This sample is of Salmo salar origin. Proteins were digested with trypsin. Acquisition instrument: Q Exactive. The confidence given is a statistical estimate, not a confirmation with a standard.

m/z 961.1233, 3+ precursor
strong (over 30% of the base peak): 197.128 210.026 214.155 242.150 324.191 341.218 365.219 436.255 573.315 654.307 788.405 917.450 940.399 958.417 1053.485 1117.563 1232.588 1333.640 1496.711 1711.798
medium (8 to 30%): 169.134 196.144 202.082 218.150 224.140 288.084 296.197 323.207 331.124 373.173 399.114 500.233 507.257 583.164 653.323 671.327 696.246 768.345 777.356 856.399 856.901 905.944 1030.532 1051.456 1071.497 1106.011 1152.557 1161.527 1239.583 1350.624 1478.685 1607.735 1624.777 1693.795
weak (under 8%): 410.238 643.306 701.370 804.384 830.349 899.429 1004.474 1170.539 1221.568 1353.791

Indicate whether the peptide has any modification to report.
Modified: yes (deamidation on N7).

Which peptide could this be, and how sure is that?
QLVSNEN[Deamidated]GDLVSQYTDSLESQHAFAK
Posterior probability: 0.90
Alternatives: nothing close

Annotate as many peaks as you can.
202.082  SN internal
214.155  a2
218.150  y2
224.140  b2-H2O
242.150  b2
288.084  N[Deamidated]GD internal
323.207  b3-H2O
324.191  b3-NH3
331.124  SNE internal
341.218  b3
365.219  y3
410.238  b4-H2O
436.255  y4
507.257  y9-NH3++
573.315  y5
653.323  b6-H2O
654.307  b6-NH3
701.370  y6
768.345  b7-H2O
788.405  y7
856.399  y15++
856.901  y15++ M+1
899.429  y8-H2O
905.944  y16++
917.450  y8
940.399  b9-H2O
958.417  b9
1030.532  y9
1053.485  b10-H2O
1071.497  b10
1106.011  y20++
1117.563  y10
1152.557  b11-H2O
1161.527  y21-H2O++
1170.539  y21++
1232.588  y11
1239.583  b12-H2O
1333.640  y12
1478.685  y13-H2O
1496.711  y13
1607.735  y14-NH3
1624.777  y14
1693.795  y15-H2O
1711.798  y15

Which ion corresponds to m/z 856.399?
The peak at m/z 856.399 is the ion y15++, which here means the last 15 residues (SQYTDSLESQHAFAK), charge 2+.

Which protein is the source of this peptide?
Fibrinogen beta chain (LOC106578170, A0A1S3NAJ7), residues 155 to 180.